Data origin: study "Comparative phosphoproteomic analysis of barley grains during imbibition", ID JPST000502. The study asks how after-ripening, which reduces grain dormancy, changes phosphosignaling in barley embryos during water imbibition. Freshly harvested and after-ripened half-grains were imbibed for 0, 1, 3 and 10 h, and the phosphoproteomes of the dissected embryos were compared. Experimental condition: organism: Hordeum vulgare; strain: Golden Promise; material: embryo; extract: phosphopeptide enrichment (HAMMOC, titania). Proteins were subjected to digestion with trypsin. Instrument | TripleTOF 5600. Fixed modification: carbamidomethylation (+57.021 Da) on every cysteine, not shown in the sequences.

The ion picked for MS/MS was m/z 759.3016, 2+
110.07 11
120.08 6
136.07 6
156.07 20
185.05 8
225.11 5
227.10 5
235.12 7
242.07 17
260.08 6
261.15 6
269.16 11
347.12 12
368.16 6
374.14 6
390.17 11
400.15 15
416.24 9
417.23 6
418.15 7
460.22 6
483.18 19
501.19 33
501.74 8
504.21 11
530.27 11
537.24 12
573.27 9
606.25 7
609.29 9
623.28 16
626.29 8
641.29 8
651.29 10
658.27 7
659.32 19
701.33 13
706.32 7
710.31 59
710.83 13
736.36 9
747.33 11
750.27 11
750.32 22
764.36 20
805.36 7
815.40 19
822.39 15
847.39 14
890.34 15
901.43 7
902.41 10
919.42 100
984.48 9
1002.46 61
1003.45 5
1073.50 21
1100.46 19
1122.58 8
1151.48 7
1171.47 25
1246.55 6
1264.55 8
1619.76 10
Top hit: DSGSAT[Phospho]PYENFLH
Estimated confidence: almost certain, 99%
Precursor mass error: +1.0 ppm; Cleavages seen: 9 of 12; Stretches of unproven order: D1-S2, G3-S4, F11-L12
Annotation:
919.42 y7+
1002.46 y8-H3PO4+
710.31 prec-H3PO4++
501.19 b6-H3PO4+
1171.47 y9+
1073.50 y9-H3PO4+
764.36 int. PYENFL
156.07 y1+
659.32 y5+
1100.46 y8+
242.07 b3-H2O+
400.15 b5-H2O+
890.34 b9-H3PO4+
822.39 y6+
347.12 b4+
110.07 imm(H)
504.21 int. PYEN
390.17 int. PYE
530.27 y4+
902.41 y7-NH3+
416.24 y3+
609.29 y11-H3PO4++
641.29 y5-H2O+
185.05 b2-H2O+
501.74 y8-H3PO4++
1264.55 b12-H3PO4+
658.27 y11++
805.36 y6-NH3+
1151.48 b11-H3PO4+
418.15 b5+
901.43 y7-H2O+
120.08 imm(F)
136.07 imm(Y)
460.22 y7++